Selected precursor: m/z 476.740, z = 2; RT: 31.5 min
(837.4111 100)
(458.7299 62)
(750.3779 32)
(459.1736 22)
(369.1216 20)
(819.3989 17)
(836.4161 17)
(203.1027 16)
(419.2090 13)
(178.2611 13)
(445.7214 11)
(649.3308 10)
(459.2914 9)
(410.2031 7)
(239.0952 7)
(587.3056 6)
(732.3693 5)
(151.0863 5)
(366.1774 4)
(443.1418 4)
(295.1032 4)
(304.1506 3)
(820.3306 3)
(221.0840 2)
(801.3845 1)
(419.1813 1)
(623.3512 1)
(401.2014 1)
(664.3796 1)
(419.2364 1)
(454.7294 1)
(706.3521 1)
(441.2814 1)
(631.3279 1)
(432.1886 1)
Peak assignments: 203.1027 is y(2) +SP | 304.1506 is y(3) +T | 587.3056 is y(6) +PSV | 366.1774 is b(3) +VEH | 649.3308 is b(6) +PSV | 750.3779 is b(7) +T | 837.4111 is b(8) +S | 419.2090 is b(8)^2+ | 706.3521 is y(7)-H2O | 732.3693 is b(7)-H2O | 819.3989 is b(8)-H2O | 410.2031 is b(8)-H2O^2+
Likeliest peptide: VEHPSVTSP - secure
Modifications: none
Formula: C41H65N11O15
Bond coverage: 4 of 8

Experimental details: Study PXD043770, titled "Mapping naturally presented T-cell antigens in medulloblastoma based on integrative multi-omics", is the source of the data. Taxonomy: Homo sapiens. Conditions of this sample: material: brain tumor tissue; clinical group: medulloblastoma; extract: HLA class I immunoprecipitation (W6/32). The spectra come from peptides that were not subjected to protease digestion. Setup: Orbitrap Fusion Lumos, CID.